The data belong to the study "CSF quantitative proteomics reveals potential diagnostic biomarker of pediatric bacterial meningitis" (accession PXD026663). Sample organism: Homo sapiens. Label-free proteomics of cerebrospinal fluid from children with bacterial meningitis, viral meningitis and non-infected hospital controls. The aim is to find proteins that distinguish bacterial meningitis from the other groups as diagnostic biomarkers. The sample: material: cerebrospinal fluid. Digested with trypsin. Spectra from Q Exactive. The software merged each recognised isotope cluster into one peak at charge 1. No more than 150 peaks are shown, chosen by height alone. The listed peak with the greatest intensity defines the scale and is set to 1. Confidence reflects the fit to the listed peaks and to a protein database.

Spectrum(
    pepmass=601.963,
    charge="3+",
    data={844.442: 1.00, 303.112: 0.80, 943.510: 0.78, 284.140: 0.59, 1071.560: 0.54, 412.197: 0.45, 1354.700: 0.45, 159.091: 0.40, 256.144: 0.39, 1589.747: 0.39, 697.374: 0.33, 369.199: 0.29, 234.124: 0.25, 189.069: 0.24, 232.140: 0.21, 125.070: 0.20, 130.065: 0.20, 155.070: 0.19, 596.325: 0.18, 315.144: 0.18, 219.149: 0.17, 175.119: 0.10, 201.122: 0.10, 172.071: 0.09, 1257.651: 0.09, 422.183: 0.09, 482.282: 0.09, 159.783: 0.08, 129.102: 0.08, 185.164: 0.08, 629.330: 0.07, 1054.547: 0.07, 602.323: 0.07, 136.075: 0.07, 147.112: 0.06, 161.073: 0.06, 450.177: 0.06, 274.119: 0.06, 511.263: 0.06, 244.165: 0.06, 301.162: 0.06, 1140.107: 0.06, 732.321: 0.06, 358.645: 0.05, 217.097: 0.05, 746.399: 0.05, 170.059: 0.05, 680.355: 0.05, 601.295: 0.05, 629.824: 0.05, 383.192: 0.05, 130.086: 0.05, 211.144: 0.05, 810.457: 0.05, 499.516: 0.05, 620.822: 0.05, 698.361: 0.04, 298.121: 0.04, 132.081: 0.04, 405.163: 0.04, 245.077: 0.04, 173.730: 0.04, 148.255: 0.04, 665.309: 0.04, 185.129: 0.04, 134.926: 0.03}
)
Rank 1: MGNFPWQVFTNIHGR [confident]
Mods: none | Molecular formula: C83H118N24O20S | Theoretical neutral mass: 1802.8675 Da | Matched intensity: 70% | Backbone bonds with an ion: 13 of 14 | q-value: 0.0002 | Species: Homo sapiens | Observed mass: 1802.867 Da | Residues whose order the peaks leave open: M1-G2
Peak assignments: 159.091 immonium W, 161.073 a2, 172.071 internal-GN, 175.119 y1, 189.069 b2, 232.140 y2, 256.144 internal-PW-CO, 284.140 internal-PW, 303.112 b3, 315.144 internal-WQ, 369.199 y3, 412.197 internal-PWQ, 422.183 a4, 450.177 b4, 482.282 y4, 511.263 internal-PWQV, 596.325 y5, 629.330 y10++, 697.374 y6, 844.442 y7, 943.510 y8, 1054.547 y9-NH3, 1071.560 y9, 1257.651 y10, 1354.700 y11